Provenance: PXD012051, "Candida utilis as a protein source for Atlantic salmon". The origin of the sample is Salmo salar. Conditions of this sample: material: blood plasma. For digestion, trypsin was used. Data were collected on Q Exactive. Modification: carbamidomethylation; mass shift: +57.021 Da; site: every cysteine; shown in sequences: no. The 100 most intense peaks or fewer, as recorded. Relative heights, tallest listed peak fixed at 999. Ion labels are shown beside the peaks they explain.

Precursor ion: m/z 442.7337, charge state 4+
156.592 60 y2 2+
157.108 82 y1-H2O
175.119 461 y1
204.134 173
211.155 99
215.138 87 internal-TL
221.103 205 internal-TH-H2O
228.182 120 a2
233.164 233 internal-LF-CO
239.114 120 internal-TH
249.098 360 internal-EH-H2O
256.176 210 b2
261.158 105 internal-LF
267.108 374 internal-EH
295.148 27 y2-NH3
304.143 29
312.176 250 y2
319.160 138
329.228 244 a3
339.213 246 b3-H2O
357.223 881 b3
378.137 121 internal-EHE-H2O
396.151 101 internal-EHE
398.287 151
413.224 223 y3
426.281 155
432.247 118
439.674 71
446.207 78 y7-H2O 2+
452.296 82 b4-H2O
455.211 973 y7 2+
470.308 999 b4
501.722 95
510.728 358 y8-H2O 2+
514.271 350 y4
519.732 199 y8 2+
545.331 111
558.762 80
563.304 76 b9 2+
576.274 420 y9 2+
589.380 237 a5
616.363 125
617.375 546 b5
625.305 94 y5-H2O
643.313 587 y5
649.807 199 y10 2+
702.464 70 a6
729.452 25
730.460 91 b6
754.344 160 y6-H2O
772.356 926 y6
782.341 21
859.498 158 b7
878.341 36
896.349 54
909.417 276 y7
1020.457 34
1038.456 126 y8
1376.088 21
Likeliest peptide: RVTLFLEHEETTHR, confident
Modified residues: none
Monoisotopic mass: 1766.9064 Da
Share of listed intensity explained: 88%
Protein: Complement C4 (LOC106573398, A0ABM3EVL7)
Residues the ladder does not order: R1-V2